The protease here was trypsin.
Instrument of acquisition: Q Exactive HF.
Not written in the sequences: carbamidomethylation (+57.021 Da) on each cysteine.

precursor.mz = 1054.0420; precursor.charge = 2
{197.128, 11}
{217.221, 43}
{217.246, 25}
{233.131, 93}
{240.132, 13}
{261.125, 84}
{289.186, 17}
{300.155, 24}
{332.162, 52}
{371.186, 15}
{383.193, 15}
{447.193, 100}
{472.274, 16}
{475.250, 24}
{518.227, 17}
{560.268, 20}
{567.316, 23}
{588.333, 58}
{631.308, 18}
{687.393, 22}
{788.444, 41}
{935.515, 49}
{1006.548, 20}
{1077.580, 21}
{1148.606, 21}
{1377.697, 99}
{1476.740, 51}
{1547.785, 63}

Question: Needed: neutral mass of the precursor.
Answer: The m/z less the proton mass (1.00728), all multiplied by 2, is 2106.069 Da.

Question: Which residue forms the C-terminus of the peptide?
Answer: K (lysine).

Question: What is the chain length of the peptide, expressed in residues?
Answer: 21 residues.

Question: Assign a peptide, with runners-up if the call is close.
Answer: M[Oxidation]LADLAVNDAAAFTVLADAAK
How sure: 99%

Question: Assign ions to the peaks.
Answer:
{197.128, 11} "b2-CH4SO"
{217.221, 43} "?"
{217.246, 25} "?"
{233.131, 93} "a2"
{240.132, 13} "?"
{261.125, 84} "b2"
{289.186, 17} "y3"
{300.155, 24} "int. LAD"
{332.162, 52} "b3"
{371.186, 15} "?"
{383.193, 15} "?"
{447.193, 100} "b4"
{472.274, 16} "?"
{475.250, 24} "y5"
{518.227, 17} "?"
{560.268, 20} "b5"
{567.316, 23} "?"
{588.333, 58} "y6"
{631.308, 18} "b6"
{687.393, 22} "y7"
{788.444, 41} "y8"
{935.515, 49} "y9"
{1006.548, 20} "y10"
{1077.580, 21} "y11"
{1148.606, 21} "y12"
{1377.697, 99} "y14"
{1476.740, 51} "y15"
{1547.785, 63} "y16"

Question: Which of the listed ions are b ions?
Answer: b2, b3, b4, b5 and b6.

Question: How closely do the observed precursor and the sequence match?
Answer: From the calculated m/z, 1054.0406, an error of +1.3 ppm follows.

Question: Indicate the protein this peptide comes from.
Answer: Large ribosomal subunit protein bL20 (rplT, Q8DV20), residues 94 to 114.